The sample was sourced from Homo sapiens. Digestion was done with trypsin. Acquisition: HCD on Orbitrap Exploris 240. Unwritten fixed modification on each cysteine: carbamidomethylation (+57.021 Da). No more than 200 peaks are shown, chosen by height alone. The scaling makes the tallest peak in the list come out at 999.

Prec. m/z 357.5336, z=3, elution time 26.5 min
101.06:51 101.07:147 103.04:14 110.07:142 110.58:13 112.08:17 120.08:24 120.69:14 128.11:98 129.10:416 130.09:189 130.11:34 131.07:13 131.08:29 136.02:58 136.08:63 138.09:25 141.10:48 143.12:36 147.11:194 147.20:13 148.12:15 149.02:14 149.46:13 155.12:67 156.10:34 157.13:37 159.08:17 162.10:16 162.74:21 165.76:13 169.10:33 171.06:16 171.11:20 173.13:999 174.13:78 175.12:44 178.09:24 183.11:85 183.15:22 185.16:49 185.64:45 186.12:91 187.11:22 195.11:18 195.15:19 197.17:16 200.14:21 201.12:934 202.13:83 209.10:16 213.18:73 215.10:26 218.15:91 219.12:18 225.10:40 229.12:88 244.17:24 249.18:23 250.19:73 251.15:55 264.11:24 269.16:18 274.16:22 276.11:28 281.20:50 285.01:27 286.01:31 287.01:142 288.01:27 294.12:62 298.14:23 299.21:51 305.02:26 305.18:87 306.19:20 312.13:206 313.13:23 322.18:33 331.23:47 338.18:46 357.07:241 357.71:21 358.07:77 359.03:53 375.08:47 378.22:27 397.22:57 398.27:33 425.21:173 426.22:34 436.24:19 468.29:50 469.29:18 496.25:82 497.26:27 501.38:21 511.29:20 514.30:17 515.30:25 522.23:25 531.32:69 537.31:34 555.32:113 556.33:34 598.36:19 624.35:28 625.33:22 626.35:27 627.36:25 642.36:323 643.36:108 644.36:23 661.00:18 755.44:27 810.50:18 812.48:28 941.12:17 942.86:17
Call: TVDLSSHLAK
Match confidence: confident
Modifications: none
Chemical formula: C46H79N13O16
Precursor error: +2.0 ppm
Backbone bonds with an ion: 8 of 9
Protein match: Dolichyl-diphosphooligosaccharide--protein glycosyltransferase subunit 1 (RPN1, P04843)
Location: 39-48
Neutral mass: 1069.579 Da
Ion assignments: 110.07 is immonium H | 129.10 is y_1-H2O | 130.09 is y_1-NH3 | 130.11 is y_1-H2O iso1 | 147.11 is y_1 | 148.12 is y_1 iso1 | 173.13 is a_2 | 174.13 is a_2 iso1 | 183.11 is b_2-H2O | 187.11 is internal VD-CO | 200.14 is y_2-H2O | 201.12 is b_2 | 202.13 is b_2 iso1 | 215.10 is internal VD | 218.15 is y_2 | 225.10 is internal SH | 229.12 is internal DL | 251.15 is internal HL | 269.16 is y_5-H2O^2+ | 294.12 is internal SSH-H2O | 298.14 is b_3-H2O | 312.13 is internal SSH | 313.13 is internal SSH iso1 | 331.23 is y_3 | 338.18 is internal SHL | 378.22 is y_7^2+ | 425.21 is internal LSSH | 426.22 is internal LSSH iso1 | 468.29 is y_4 | 469.29 is y_4 iso1 | 537.31 is y_5-H2O | 555.32 is y_5 | 556.33 is y_5 iso1 | 624.35 is y_6-H2O | 625.33 is y_6-NH3 | 642.36 is y_6 | 643.36 is y_6 iso1 | 644.36 is y_6 iso2 | 755.44 is y_7